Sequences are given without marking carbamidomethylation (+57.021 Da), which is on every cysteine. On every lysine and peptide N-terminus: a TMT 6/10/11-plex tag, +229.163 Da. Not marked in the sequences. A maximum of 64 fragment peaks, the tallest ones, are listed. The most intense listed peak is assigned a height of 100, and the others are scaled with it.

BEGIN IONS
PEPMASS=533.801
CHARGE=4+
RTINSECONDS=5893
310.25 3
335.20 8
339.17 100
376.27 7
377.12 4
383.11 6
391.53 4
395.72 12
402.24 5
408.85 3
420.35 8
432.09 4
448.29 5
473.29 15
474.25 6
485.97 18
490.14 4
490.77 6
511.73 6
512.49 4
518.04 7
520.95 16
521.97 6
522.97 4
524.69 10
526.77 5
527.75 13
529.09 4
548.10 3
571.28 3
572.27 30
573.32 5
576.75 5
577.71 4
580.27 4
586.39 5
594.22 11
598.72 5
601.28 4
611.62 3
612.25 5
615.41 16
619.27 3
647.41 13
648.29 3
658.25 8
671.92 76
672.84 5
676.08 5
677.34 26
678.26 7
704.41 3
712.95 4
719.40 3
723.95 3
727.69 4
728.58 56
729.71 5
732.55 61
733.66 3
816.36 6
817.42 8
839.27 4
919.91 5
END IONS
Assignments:
376.27: y1 +K
580.27: y3 +GM(+15.99)
677.34: y4 +P
339.17: y4²⁺
395.72: y5²⁺ +L
647.41: y10²⁺
732.55: y12²⁺ +P(+15.99)G
402.24: b2 +GD
572.27: b4 +P(+15.99)G
839.27: b7 +PP(+15.99)G
615.41: b11²⁺
671.92: b12²⁺ +I
728.58: b13²⁺ +L
573.32: b4+i
678.26: y4+i
Likeliest peptide: GDP(+15.99)GPP(+15.99)GPPPVILPGM(+15.99)K
Posterior probability: 40%
Competing matches: GDP(+15.99)GPP(+15.99)GPPPVILP(+15.99)GMK - 35%; something else - 25%
The doubt is over which residue is modified.

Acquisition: The sample was sourced from Homo sapiens. Enzyme used for proteolysis: trypsin. Data were collected with CID fragmentation on Orbitrap Fusion. Fragment tolerance: 0.5 m/z.